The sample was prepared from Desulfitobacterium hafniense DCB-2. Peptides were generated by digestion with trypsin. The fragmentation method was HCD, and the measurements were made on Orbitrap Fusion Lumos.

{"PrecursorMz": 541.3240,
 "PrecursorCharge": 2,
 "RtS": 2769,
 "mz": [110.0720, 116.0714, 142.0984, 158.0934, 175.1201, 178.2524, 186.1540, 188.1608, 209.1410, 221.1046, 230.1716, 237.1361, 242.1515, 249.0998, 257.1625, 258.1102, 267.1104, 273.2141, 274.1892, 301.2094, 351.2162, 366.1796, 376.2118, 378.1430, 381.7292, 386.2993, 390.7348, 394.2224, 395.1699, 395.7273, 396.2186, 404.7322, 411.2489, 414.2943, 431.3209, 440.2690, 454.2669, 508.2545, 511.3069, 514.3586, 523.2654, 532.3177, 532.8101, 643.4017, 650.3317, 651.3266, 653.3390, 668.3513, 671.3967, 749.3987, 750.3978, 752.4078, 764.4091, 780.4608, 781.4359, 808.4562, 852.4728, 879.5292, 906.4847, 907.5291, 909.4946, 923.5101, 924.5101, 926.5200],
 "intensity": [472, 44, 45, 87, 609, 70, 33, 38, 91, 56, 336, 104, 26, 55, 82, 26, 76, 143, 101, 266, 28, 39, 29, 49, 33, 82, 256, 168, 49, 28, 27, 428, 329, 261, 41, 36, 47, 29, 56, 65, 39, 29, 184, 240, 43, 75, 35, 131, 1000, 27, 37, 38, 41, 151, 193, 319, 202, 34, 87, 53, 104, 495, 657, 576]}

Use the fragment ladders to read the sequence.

With a charge of 2+, the precursor at m/z 541.3240 amounts to 1080.633 Da as a neutral molecule.

In the y series, reading runs from the C-terminus and begins at water plus a proton (19.018):
y1 175.1201: +156.1023 = R
y2 274.1892: +99.0691 = V
y3 411.2489: +137.0597 = H
y5 668.3513: +257.1024 = a gap, perhaps A + W, or C(+57.02) + P, or E + Q
y6 781.4359: +113.0846 = L/I
Last y ion to MH+: 300.20 = A with the terminal +229.16

b-ion ladder, read starting at the N-terminus, from a single proton (1.007):
b1 301.2094: +300.2021 = A with the terminal +229.16
b2 414.2943: +113.0849 = L/I
b4 671.3967: +257.1024 = a gap, perhaps A + W, or C(+57.02) + P, or E + Q
b5 808.4562: +137.0595 = H
b6 907.5291: +99.0729 = V
Gap from the last b ion to MH+ - H2O: 156.10 = R

Sequence with mass gaps: [TMT6plex]-AL<gap 257.1024>HVR. L is written for L/I.

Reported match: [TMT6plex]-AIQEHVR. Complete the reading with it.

257.1024 = QE (calculated 257.101)
Its calculated mass is 1080.624 Da, and the precursor gives 1080.633.

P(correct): 95%
Interpreted peaks:
immonium H: 110.0720
y1-NH3: 158.0934
y1: 175.1201
int. HV-CO: 209.1410
intact tag: 230.1716
int. HV: 237.1361
int. IQ: 242.1515
int. EH-H2O: 249.0998
y2-NH3: 257.1625
int. QE: 258.1102
int. EH: 267.1104
a1: 273.2141
y2: 274.1892
b1: 301.2094
int. EHV: 366.1796
a2: 386.2993
y3-NH3: 394.2224
int. QEH: 395.1699
b5-H2O++: 395.7273
b5-NH3++: 396.2186
b5++: 404.7322
y3: 411.2489
b2: 414.2943
b6++: 454.2669
int. IQEH: 508.2545
a3: 514.3586
y4-NH3: 523.2654
p-H2O++: 532.3177
p-NH3++: 532.8101
a4: 643.4017
y5-NH3: 651.3266
y5: 668.3513
b4: 671.3967
y6-NH3: 764.4091
a5: 780.4608
y6: 781.4359
b5: 808.4562
a6: 879.5292
b6: 907.5291